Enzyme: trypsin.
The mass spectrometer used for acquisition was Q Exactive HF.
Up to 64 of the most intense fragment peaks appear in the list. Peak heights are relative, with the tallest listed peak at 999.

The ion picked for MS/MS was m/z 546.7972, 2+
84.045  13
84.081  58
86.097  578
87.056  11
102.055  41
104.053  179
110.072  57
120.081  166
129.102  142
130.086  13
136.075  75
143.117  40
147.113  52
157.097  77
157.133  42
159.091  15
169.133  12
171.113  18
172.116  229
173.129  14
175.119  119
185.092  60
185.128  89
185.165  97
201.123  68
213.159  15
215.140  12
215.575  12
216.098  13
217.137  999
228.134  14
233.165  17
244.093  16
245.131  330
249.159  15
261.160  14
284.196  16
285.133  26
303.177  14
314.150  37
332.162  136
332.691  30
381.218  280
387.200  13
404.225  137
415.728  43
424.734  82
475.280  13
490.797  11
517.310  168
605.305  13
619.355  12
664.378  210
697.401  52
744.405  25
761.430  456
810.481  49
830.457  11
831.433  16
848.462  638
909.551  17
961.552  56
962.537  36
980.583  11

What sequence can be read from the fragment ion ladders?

Precursor at m/z 546.7972 and 2+, hence neutral mass 1091.580 Da.

y ions read from the C-terminal end; the starting point is water plus a proton (19.018):
y1 175.119: +156.101 = R
y2 303.177: +128.058 = Q
y3 404.225: +101.048 = T
y4 517.310: +113.085 = L/I
y5 664.378: +147.068 = F
y6 761.430: +97.052 = P
y7 848.462: +87.032 = S
y8 961.552: +113.090 = L/I
MH+ - last y ion: 131.04 = M

b ladder, starting at 1.007 for a proton, read from the N-terminus:
b2 245.131: +244.124 = a gap, perhaps F + P, or L/I + M
b3 332.162: +87.031 = S

Peptide match MISPFLTQR; calc. mass 1091.580 Da. Caveat: nothing in these steps tells L from I.

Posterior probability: 0.99
Fragment annotation: Imm-Q-NH3 = 84.045, Imm-L/I = 86.097, Imm-M = 104.053, Imm-F = 120.081, int SP-CO = 157.097, int IS-CO = 173.129, y1 = 175.119, int SP = 185.092, int IS = 201.123, int LT = 215.140, a2 = 217.137, int FL-CO = 233.165, b2 = 245.131, int FL = 261.160, y2 = 303.177, b3-H2O = 314.150, b3 = 332.162, y5++ = 332.691, y6++ = 381.218, y3-NH3 = 387.200, y3 = 404.225, y7-H2O++ = 415.728, y7++ = 424.734, y4 = 517.310, y5 = 664.378, y6-NH3 = 744.405, y6 = 761.430, y7-H2O = 830.457, y7-NH3 = 831.433, y7 = 848.462, y8 = 961.552